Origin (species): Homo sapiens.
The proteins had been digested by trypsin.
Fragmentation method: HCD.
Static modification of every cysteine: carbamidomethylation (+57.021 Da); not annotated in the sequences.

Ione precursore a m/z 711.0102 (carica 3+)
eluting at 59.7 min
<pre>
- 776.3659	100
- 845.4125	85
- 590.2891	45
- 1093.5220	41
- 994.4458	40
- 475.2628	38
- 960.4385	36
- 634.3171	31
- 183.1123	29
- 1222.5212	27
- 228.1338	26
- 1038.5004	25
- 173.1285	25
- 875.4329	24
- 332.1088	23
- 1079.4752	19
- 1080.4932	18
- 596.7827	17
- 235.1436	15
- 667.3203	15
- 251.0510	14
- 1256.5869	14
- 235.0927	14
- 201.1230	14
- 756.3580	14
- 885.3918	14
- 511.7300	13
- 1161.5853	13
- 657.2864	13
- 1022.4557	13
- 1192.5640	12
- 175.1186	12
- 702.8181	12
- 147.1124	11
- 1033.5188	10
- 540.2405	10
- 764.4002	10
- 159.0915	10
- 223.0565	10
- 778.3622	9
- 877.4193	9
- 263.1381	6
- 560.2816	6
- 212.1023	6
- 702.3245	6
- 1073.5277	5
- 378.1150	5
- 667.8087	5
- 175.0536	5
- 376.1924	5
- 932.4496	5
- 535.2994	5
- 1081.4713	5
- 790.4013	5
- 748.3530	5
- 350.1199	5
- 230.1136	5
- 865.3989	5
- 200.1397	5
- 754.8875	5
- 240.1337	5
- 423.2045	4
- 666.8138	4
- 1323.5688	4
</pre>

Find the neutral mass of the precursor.
A neutral mass of 2130.009 Da follows from (m/z − 1.00728) × 3.

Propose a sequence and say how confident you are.
KVYASSGDGEVYVWDVNSR (confidence 0.99)

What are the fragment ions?
- 776.37: y6
- 590.29: y5
- 1093.52: b11
- 994.45: b10
- 475.26: y4
- 1038.50: y8
- 875.43: y7
- 1256.59: b12
- 175.12: y1
- 159.09: imm W
- 560.28: y9-H2O^2
- 376.19: y3
- 748.35: y13^2
- 865.40: b9